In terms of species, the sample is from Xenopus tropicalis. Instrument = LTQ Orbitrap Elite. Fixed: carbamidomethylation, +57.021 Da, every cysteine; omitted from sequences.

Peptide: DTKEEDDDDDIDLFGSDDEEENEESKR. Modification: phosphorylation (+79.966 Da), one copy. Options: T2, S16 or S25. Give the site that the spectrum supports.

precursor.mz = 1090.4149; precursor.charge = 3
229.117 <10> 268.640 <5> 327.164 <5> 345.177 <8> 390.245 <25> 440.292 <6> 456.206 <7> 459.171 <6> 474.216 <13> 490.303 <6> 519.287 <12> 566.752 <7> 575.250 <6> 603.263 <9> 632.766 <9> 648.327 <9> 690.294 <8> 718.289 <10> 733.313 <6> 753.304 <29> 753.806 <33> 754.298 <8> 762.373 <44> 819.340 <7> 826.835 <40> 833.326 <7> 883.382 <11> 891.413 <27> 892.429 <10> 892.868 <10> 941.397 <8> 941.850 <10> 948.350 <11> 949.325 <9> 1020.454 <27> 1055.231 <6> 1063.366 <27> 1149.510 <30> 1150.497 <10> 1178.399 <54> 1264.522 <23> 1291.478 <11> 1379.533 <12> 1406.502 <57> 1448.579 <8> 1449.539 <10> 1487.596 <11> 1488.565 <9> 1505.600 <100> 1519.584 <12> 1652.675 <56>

On the basis of y6 at 762.373, y7 at 891.413 and y9 at 1149.510, the site that fits is S16, not S25. The modification must be on S16, not on T2, to fit b9 at 1063.366, b10 at 1178.399 and b12 at 1406.502. The residue carrying it is S16: DTKEEDDDDDIDLFGS(+79.97)DDEEENEESKR.

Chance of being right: 99%
Peak labels:
internal DI	229.117
b3-H2O	327.164
b3	345.177
y3	390.245
b4-H2O	456.206
internal DDDI	459.171
b4	474.216
y4	519.287
y9^2	575.250
b5	603.263
y10^2	632.766
y5	648.327
a6	690.294
b6	718.289
y13-H3PO4^2	753.304
y13-H3PO4^2 isotope	753.806
y13-H3PO4^2 2nd isotope	754.298
y6	762.373
y14-H3PO4^2	826.835
b7	833.326
y15-H3PO4^2	883.382
y7	891.413
y7 isotope	892.429
b8	948.350
y8	1020.454
b9	1063.366
y9	1149.510
y9 isotope	1150.497
b10	1178.399
y10	1264.522
b11	1291.478
y11	1379.533
b12	1406.502
y12-H3PO4	1448.579
y13-H3PO4	1505.600
b13	1519.584
y14-H3PO4	1652.675